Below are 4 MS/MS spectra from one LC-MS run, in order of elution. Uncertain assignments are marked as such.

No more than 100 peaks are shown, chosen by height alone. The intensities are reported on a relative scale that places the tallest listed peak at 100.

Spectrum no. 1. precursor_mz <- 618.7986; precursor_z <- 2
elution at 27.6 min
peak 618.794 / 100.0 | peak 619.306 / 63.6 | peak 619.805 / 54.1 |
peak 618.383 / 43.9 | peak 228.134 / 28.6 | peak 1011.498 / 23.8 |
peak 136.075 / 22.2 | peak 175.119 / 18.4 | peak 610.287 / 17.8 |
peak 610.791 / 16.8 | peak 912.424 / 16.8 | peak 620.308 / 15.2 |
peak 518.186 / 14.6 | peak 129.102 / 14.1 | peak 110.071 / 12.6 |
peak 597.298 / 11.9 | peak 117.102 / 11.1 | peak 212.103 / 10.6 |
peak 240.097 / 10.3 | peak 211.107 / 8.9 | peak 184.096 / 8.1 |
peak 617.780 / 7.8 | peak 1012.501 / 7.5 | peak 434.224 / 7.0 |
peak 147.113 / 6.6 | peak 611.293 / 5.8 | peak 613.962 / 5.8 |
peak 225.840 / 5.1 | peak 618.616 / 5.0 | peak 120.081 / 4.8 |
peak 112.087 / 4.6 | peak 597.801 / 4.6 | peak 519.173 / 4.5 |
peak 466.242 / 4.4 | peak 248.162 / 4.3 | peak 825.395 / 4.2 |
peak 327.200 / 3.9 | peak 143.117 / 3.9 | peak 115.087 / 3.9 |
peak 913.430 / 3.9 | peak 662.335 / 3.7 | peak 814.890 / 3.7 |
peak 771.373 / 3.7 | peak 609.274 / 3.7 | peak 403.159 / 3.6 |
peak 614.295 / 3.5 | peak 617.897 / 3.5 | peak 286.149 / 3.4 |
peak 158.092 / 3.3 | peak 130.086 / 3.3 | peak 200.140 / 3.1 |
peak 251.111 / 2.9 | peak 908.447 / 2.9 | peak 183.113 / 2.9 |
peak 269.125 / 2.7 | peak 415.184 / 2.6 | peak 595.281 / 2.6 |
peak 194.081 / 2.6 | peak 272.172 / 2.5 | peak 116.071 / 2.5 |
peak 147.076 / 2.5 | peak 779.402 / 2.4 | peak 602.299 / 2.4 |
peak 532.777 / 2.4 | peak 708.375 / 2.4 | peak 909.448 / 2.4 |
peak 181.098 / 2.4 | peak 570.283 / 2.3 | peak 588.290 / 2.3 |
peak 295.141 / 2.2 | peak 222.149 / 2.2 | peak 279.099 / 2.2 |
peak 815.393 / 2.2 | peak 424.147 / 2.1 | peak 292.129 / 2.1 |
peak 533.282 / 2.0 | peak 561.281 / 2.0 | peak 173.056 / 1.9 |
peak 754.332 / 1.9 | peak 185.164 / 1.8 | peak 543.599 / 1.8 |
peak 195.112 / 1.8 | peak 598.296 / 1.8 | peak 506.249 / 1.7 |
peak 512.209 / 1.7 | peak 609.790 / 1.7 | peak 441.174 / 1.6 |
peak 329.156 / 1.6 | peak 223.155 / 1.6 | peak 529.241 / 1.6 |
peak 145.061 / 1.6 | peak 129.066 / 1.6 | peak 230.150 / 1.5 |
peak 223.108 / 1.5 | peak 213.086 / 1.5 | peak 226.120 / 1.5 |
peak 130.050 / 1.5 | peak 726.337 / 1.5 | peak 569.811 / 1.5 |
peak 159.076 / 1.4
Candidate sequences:
- [Carbamyl]-EREALEYQR (speculative, 35%)
Fragment assignments: 112.087 [R-NH3 immonium]; 136.075 [Y immonium]; 145.061 [a(1)]; 158.092 [y(1)-NH3]; 173.056 [b(1)]; 175.119 [y(1)]; 286.149 [y(2)-NH3]; 329.156 [b(2)]; 441.174 [b(3)-NH3]; 466.242 [y(3)]; 512.209 [b(4)-NH3]; 529.241 [b(4)]; 532.777 [y(8)^2]; 533.282 [y(8)^2 isotope]; 595.281 [y(4)]; 609.790 [parent-H2O^2]; 610.287 [parent-NH3^2]; 610.791 [parent-NH3^2 isotope]; 611.293 [parent-NH3^2 2nd isotope]; 708.375 [y(5)]; 754.332 [b(6)-NH3]; 771.373 [b(6)]; 779.402 [y(6)]; 908.447 [y(7)]; 909.448 [y(7) isotope]

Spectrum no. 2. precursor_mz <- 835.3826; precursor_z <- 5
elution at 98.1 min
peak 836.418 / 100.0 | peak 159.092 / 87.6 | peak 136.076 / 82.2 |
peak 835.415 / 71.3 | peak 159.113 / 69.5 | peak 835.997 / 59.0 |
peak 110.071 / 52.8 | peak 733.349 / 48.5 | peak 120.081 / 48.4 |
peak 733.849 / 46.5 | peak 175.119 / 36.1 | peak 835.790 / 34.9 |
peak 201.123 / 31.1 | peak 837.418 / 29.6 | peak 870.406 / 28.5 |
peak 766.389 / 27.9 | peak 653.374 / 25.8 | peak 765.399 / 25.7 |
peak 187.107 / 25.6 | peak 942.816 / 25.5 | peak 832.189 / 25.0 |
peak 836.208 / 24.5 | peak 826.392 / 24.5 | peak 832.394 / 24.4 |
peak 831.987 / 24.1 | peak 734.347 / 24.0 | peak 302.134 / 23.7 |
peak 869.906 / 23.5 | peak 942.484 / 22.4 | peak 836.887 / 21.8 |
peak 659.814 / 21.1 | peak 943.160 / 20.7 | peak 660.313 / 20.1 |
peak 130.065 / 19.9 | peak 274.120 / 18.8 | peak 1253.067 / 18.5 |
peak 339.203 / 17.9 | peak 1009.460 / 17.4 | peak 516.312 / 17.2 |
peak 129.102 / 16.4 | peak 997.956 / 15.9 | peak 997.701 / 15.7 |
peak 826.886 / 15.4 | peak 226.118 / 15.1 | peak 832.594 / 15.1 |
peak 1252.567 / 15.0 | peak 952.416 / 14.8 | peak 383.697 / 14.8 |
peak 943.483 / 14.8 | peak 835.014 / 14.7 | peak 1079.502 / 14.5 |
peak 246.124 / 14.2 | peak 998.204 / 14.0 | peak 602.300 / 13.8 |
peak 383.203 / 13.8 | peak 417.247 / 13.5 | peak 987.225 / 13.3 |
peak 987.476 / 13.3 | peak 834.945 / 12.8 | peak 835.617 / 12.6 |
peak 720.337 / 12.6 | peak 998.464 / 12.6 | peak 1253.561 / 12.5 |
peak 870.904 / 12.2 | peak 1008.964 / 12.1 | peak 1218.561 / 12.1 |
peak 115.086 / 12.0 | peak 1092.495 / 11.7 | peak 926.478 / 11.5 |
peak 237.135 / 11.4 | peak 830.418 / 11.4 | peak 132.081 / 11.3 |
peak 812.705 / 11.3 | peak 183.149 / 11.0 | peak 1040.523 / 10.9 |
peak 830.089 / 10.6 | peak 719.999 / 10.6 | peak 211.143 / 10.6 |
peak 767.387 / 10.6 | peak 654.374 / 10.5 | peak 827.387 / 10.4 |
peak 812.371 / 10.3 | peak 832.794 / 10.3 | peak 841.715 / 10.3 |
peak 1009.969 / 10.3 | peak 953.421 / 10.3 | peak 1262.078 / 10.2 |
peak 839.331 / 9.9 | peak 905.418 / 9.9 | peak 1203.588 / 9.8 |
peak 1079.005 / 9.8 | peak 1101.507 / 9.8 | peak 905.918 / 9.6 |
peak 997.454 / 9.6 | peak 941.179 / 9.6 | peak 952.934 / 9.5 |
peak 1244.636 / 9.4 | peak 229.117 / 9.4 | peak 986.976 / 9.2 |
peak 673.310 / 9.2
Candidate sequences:
- SVDLGEDNVTEQTNHIIIPSYASWFDYNC[Carbamidomethyl]IHVIER, carrying a calcium ion in place of two protons (+37.947 Da) at an undetermined site (good, 90%)
From protein: SWI/SNF complex subunit SMARCC1 (SMARCC1, Q92922); Location: 434-468
Fragment assignments: 110.071 [H immonium]; 120.081 [F immonium]; 136.076 [Y immonium]; 159.092 [W immonium]; 159.113 [a(2)]; 175.119 [y(1)]; 183.149 [int IP-CO]; 187.107 [b(2)]; 201.123 [int VT]; 211.143 [int IP]; 229.117 [int DL]; 237.135 [int HV]; 246.124 [int SW-CO]; 274.120 [int SW]; 302.134 [b(3)]; 417.247 [y(3)]; 516.312 [y(4)]; 602.300 [y(9)^2]; 653.374 [y(5)]; 654.374 [y(5) isotope]; 659.814 [y(10)^2]; 660.313 [y(10)^2 isotope]; 733.349 [y(11)^2]; 733.849 [y(11)^2 isotope]; 734.347 [y(11)^2 2nd isotope]; 826.392 [y(12)^2]; 831.987 [parent-NH3^5]; 832.189 [parent-NH3^5 isotope]; 832.394 [parent-NH3^5 2nd isotope]; 832.594 [parent-NH3^5 3rd isotope]; 839.331 [b(15)^2]; 869.906 [y(13)^2]; 870.406 [y(13)^2 isotope]; 870.904 [y(13)^2 2nd isotope]; 905.418 [y(14)^2]; 905.918 [y(14)^2 isotope]; 926.478 [y(7)]; 952.416 [b(17)^2]; 1008.964 [b(18)^2]; 1009.460 [b(18)^2 isotope]; 1009.969 [b(18)^2 2nd isotope]; 1040.523 [y(8)]; 1079.005 [y(17)^2]; 1079.502 [y(17)^2 isotope]; 1092.495 [b(20)-NH3^2]; 1203.588 [y(9)]; 1252.567 [b(23)-H2O^2]; 1253.067 [b(23)-H2O^2 isotope]; 1253.561 [b(23)-H2O^2 2nd isotope]

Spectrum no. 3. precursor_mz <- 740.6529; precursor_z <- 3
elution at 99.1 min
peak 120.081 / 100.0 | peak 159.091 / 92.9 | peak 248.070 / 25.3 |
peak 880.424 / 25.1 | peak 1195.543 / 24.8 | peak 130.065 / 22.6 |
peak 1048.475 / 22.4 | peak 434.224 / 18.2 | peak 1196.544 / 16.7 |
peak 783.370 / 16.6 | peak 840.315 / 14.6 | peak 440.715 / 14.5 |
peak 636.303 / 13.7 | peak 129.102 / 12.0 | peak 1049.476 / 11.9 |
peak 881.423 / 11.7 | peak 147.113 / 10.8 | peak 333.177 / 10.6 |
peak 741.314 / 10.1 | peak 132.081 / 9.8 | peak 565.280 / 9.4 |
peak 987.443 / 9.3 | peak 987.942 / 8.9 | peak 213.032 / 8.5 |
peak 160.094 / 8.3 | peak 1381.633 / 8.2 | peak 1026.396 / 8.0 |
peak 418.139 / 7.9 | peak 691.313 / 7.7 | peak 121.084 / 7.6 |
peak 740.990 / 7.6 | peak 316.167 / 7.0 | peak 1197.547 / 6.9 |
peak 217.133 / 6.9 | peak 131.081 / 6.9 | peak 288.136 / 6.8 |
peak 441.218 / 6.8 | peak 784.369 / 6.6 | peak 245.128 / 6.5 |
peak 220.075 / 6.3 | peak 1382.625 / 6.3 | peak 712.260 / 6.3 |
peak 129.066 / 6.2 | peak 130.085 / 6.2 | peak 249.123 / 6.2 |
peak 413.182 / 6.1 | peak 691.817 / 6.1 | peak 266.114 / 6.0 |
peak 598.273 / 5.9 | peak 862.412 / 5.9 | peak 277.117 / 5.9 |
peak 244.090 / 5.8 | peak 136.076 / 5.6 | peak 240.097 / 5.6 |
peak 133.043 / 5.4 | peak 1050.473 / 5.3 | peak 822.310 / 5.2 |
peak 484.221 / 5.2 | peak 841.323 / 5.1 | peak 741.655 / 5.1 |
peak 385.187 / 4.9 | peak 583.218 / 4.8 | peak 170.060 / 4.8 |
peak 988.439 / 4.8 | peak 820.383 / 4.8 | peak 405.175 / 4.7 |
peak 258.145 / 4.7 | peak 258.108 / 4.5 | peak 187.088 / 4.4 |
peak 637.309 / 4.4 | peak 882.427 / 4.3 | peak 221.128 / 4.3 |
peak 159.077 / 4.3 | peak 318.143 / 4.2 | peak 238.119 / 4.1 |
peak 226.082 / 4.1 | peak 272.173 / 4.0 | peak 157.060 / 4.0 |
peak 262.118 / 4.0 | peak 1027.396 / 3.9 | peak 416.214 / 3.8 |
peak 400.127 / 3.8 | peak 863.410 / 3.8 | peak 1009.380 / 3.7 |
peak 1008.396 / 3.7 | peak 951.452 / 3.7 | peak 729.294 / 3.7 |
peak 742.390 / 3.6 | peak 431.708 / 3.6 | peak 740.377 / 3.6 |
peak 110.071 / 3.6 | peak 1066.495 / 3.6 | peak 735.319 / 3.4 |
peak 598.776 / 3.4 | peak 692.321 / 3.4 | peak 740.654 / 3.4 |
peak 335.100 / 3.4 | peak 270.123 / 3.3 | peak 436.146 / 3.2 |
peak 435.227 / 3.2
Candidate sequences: no confident match

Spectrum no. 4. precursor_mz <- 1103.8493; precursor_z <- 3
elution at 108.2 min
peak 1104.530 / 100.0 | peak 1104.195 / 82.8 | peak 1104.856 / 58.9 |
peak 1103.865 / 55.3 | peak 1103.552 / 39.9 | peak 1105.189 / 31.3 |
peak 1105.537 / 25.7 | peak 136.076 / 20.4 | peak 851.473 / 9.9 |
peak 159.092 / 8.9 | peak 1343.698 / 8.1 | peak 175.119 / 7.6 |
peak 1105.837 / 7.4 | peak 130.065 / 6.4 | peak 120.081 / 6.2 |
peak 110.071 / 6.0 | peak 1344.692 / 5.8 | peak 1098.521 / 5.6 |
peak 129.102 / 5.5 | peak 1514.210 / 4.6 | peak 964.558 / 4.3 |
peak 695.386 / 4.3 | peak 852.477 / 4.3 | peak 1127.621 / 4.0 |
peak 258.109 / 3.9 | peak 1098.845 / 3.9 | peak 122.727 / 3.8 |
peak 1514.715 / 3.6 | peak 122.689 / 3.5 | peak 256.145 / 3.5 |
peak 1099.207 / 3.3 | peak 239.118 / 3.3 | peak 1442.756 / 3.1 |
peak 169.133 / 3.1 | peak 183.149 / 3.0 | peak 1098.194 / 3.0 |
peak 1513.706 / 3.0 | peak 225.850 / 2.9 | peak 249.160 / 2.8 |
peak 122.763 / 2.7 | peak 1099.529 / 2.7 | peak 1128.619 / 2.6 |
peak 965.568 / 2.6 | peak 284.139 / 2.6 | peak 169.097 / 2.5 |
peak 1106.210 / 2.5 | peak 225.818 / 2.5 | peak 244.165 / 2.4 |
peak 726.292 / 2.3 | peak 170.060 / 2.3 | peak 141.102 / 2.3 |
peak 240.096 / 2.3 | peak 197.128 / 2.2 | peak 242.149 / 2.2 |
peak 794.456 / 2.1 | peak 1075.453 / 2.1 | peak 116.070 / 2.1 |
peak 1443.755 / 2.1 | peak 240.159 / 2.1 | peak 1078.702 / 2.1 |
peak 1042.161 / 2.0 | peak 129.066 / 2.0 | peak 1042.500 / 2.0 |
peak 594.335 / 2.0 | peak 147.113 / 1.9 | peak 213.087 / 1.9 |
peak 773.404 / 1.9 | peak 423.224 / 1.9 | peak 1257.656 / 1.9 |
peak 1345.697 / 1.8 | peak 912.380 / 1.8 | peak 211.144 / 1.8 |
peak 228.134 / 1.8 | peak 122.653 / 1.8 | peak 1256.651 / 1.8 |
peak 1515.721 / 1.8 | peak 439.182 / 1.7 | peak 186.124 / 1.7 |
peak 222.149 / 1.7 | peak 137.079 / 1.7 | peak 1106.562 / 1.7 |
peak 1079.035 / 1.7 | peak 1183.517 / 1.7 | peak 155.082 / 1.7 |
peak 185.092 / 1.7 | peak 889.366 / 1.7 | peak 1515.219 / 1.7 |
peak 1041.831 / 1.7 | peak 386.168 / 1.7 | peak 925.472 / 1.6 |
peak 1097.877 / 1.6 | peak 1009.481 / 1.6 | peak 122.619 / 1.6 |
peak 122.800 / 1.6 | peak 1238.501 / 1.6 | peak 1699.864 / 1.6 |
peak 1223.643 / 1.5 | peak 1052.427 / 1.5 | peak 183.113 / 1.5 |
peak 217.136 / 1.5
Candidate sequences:
- WPPDETGEYYMLQEQVSEYLGVTSFK[Carbamidomethyl]R (fair, 70%)
Fragment assignments: 120.081 [F immonium]; 136.076 [Y immonium]; 137.079 [Y immonium isotope]; 159.092 [W immonium]; 175.119 [y(1)]; 256.145 [a(2)]; 284.139 [b(2)]; 386.168 [int QEQ]; 439.182 [int PPDE]; 594.335 [y(4)]; 695.386 [y(5)]; 794.456 [y(6)]; 851.473 [y(7)]; 852.477 [y(7) isotope]; 912.380 [b(8)]; 964.558 [y(8)]; 965.568 [y(8) isotope]; 1009.481 [y(25)^3]; 1041.831 [y(26)^3]; 1042.161 [y(26)^3 isotope]; 1042.500 [y(26)^3 2nd isotope]; 1127.621 [y(9)]; 1128.619 [y(9) isotope]; 1238.501 [b(10)]; 1256.651 [y(10)]; 1257.656 [y(10) isotope]; 1343.698 [y(11)]; 1344.692 [y(11) isotope]; 1345.697 [y(11) 2nd isotope]; 1442.756 [y(12)]; 1443.755 [y(12) isotope]; 1513.706 [y(25)^2]; 1514.210 [y(25)^2 isotope]; 1514.715 [y(25)^2 2nd isotope]; 1515.219 [y(25)^2 3rd isotope]; 1699.864 [y(14)]

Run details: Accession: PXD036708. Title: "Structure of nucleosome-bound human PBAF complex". Taxonomy: Homo sapiens. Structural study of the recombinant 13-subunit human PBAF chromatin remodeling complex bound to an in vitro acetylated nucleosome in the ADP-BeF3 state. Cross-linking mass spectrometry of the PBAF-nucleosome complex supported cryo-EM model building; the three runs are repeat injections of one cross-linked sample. Recorded for this sample: strain: Expi293F; material: purified recombinant PBAF complex bound to acetylated nucleosome; treatment: DSS cross-linking with ADP-BeF3. The protease used was trypsin. Peptides were fragmented with HCD and the spectra were recorded on Q Exactive.